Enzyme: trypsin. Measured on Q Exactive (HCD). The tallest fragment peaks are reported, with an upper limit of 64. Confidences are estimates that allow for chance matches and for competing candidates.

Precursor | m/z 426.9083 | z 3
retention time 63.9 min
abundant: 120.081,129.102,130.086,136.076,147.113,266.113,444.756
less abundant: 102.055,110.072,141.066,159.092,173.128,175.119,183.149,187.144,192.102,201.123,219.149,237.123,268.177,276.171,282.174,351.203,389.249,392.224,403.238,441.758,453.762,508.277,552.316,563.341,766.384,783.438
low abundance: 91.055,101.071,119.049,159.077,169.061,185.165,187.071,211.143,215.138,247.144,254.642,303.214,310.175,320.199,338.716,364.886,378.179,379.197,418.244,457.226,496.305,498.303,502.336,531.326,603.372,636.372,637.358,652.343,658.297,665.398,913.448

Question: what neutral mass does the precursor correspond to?
Multiplying (m/z − 1.00728) by 3 gives a neutral mass of 1277.703 Da.

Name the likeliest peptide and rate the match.
EGPLVFKPTYK (confidence 0.99)

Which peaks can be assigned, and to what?
102.055	a1
120.081	Imm-F
129.102	y1-H2O
130.086	y1-NH3
136.076	Imm-Y
147.113	y1
159.077	a2
169.061	b2-H2O
187.071	b2
254.642	y4(2+)
266.113	b3-H2O
310.175	y2
364.886	y9(3+)
379.197	b4-H2O
392.224	y6(2+)
441.758	y7(2+)
498.303	y8(2+)
508.277	y4
636.372	y5
783.438	y6